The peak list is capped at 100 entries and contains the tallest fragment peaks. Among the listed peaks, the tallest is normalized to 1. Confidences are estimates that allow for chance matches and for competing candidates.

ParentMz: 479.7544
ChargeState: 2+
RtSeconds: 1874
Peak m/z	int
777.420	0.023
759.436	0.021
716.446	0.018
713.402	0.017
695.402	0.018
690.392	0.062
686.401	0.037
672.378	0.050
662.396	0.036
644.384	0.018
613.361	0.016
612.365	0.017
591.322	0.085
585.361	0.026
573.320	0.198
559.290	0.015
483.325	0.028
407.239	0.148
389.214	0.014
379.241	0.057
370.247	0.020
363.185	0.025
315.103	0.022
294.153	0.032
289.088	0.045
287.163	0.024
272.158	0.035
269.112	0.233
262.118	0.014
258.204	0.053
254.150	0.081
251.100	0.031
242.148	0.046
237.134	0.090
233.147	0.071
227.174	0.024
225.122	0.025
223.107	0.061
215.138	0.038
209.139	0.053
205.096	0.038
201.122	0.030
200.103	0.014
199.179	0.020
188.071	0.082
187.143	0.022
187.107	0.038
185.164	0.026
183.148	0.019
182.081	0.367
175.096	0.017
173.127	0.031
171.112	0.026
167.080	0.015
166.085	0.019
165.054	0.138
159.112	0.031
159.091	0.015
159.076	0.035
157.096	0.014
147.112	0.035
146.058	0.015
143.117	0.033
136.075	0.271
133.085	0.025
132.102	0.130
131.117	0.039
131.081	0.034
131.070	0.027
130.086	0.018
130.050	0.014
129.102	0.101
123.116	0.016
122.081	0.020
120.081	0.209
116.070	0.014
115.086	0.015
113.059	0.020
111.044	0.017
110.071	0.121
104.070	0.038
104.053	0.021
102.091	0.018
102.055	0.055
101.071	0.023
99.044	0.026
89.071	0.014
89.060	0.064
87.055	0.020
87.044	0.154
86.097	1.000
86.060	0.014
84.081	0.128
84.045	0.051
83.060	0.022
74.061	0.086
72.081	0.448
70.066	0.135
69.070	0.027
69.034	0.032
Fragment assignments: 182.081 is y1 | 269.112 is y2 | 237.134 is b2 | 294.153 is b3 | 407.239 is b4 | 591.322 is b6 | 690.392 is b7 | 777.420 is b8 | 389.214 is b8(2+) | 251.100 is y2-H2O | 287.163 is b6-H2O(2+) | 672.378 is b7-H2O | 209.139 is a2 | 379.241 is a4 | 662.396 is a7 | 129.102 is int(VG-CO) | 143.117 is int(GL-CO) | 157.096 is int(VG) | 159.112 is int(SV-CO) | 171.112 is int(GL) | 187.107 is int(SV) | 70.066 is imm(P) | 72.081 is imm(V) | 86.097 is imm(L/I) | 110.071 is imm(H) | 136.075 is imm(Y)
Interpretation: HVGLPSVSY, 99%
Modified residues: none
Calculated mass: 957.4920 Da
Matched intensity: 54%
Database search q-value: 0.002
Neutral mass: 957.494 Da
Order not fixed by the main ion series: H1-V2, P5-S6

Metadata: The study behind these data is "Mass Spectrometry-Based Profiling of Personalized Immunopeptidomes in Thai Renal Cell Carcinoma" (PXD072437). Taxon: Homo sapiens. Tissue pulverised and lysed; HLA class I complexes immunopurified with W6/32 antibody on Protein G; peptides eluted in 10% acetic acid; offline RP-HPLC into 11 pooled fractions; nano LC-MS/MS on Q Exactive, label-free. Recorded for this sample: material: kidney tumour tissue; clinical group: renal cell carcinoma; extract: HLA class I immunopeptides (W6/32 immunoprecipitation); fraction: 3. Take into account that no protease digestion was applied to these peptides. Source instrument: Q Exactive HF.